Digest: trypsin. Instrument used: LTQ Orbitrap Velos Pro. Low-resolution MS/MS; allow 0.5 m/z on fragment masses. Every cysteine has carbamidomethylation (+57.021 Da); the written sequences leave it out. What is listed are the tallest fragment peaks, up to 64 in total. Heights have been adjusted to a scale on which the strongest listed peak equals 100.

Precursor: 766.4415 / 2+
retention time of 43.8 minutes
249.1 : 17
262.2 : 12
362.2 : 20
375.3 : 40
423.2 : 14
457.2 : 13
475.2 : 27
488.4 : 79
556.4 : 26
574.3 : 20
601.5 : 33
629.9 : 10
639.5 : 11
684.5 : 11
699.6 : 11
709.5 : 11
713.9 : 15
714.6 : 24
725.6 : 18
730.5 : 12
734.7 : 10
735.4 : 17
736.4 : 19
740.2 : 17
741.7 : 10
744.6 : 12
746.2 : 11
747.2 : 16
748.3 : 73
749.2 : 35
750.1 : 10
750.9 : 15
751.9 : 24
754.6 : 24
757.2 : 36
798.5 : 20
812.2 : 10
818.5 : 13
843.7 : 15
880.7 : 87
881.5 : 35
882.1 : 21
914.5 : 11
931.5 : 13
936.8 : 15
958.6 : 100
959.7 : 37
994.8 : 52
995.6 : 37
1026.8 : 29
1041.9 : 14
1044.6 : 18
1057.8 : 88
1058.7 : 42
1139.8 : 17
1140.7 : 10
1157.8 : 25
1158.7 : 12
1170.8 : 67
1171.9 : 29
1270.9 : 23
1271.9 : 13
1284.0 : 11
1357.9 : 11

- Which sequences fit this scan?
  M(ox)TLLVDELLLLSR 99%

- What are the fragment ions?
  262.2 y2+, 375.3 y3+, 488.4 y4+, 601.5 y5+, 714.6 y6+, 843.7 y7+, 958.6 y8+, 1057.8 y9+, 1170.8 y10+, 1284.0 y11+, 249.1 b2+, 362.2 b3+, 475.2 b4+, 574.3 b5+, 818.5 b7+, 931.5 b8+, 1044.6 b9+, 1157.8 b10+, 1270.9 b11+, 1357.9 b12+, 457.2 b4-H2O+, 556.4 b5-H2O+, 757.2 parent-H2O++, 959.7 y8+ M+1, 1058.7 y9+ M+1, 1158.7 b10+ M+1, 1171.9 y10+ M+1, 1271.9 b11+ M+1

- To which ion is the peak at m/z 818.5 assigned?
  Ion: b7+. m/z: 818.5. Corresponds to the first 7 residues (MTLLVDE), charge 1+.

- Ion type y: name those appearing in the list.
  y2, y3, y4, y5, y6, y7, y8, y9, y10 and y11.